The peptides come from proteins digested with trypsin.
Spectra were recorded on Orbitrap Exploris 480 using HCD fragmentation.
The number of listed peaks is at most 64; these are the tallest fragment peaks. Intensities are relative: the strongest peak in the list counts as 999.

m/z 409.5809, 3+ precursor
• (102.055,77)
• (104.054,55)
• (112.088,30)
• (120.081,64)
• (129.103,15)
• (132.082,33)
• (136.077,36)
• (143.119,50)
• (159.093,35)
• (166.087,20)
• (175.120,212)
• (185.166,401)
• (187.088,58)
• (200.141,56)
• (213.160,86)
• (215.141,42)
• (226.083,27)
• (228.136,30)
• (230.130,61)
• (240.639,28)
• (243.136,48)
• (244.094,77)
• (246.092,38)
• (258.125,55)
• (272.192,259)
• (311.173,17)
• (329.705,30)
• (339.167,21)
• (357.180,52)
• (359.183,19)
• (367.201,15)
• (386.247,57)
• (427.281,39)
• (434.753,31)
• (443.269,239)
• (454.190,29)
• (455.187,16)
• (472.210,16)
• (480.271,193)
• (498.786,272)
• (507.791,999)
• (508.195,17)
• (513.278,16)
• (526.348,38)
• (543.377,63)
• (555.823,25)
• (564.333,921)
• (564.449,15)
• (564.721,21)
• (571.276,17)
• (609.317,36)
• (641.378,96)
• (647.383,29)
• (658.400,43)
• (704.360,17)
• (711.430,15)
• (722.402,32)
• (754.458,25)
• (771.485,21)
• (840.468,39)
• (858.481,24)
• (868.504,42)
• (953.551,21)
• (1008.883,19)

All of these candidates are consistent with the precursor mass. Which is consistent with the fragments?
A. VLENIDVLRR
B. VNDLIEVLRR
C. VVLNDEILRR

A, namely VLENIDVLRR.

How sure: near certain
Labelled peaks:
175.120	y(1)
543.377	y(4)
272.192	y(4)^2
658.400	y(5)
329.705	y(5)^2
771.485	y(6)
386.247	y(6)^2
443.269	y(7)^2
507.791	y(8)^2
564.333	y(9)^2
213.160	b(2)
427.281	y(3)-NH3
526.348	y(4)-NH3
641.378	y(5)-NH3
754.458	y(6)-NH3
868.504	y(7)-NH3
434.753	y(7)-NH3^2
498.786	y(8)-H2O^2
555.823	y(9)-NH3^2
185.166	a(2)
200.141	internal NI-CO
215.141	internal LE-CO
226.083	internal EN-H2O
228.136	internal NI
243.136	internal LE
244.094	internal EN
339.167	internal LEN-H2O
357.180	internal LEN
472.210	internal ENID
102.055	E immonium
112.088	R-NH3 immonium